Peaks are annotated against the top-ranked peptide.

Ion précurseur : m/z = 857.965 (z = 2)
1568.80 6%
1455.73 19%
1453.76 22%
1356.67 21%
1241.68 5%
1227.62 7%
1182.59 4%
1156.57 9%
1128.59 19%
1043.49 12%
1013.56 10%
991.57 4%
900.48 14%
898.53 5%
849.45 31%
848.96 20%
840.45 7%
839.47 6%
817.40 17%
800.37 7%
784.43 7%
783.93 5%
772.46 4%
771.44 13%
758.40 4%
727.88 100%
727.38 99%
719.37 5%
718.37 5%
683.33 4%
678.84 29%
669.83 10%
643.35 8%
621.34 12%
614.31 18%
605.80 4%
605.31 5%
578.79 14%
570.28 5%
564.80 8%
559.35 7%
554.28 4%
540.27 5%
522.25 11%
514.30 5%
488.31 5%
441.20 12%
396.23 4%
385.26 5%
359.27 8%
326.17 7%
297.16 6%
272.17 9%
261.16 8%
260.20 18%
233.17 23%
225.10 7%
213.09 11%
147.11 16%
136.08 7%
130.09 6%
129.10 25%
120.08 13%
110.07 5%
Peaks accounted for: 147.11 -> y1; 260.20 -> y2; 359.27 -> y3; 488.31 -> y4; 559.35 -> y5; 898.53 -> y8; 817.40 -> b7; 1043.49 -> b9; 522.25 -> b9 2+; 1156.57 -> b10; 578.79 -> b10 2+; 1227.62 -> b11; 614.31 -> b11 2+; 1356.67 -> b12; 678.84 -> b12 2+; 1455.73 -> b13; 1568.80 -> b14; 129.10 -> y1-H2O; 130.09 -> y1-NH3; 514.30 -> y9-H2O 2+; 800.37 -> b7-NH3; 570.28 -> b10-NH3 2+; 605.31 -> b11-H2O 2+; 605.80 -> b11-NH3 2+; 669.83 -> b12-H2O 2+; 719.37 -> b13-H2O 2+; 848.96 -> precursor-H2O 2+; 849.45 -> precursor-NH3 2+; 540.27 -> int(PEIAE); 120.08 -> imm. F
ID: QAQREGFPEIAEVLK
Posterior probability: 99%
Not ruled out: none close
Mods: none
Molecular formula: C76H123N21O24
Theoretical neutral mass: 1713.9050 Da
Explained intensity: 44%
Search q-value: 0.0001
Protein's organism: Methanococcus maripaludis
Order taken from the database: Q1-F7, P8-E9

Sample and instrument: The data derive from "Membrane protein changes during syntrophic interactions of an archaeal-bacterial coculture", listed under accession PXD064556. Organisms in this study: Nitratidesulfovibrio vulgaris str. Hildenborough and Methanococcus maripaludis S2. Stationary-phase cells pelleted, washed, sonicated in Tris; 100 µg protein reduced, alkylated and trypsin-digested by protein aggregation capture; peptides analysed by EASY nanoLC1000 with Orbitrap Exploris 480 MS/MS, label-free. Experimental condition: treatment: monoculture; material: whole cells; medium: CCMA medium, anaerobic, 37 °C; time: stationary phase. The peptides come from proteins digested with trypsin. Precursors were fragmented using HCD; instrument: Orbitrap Exploris 480.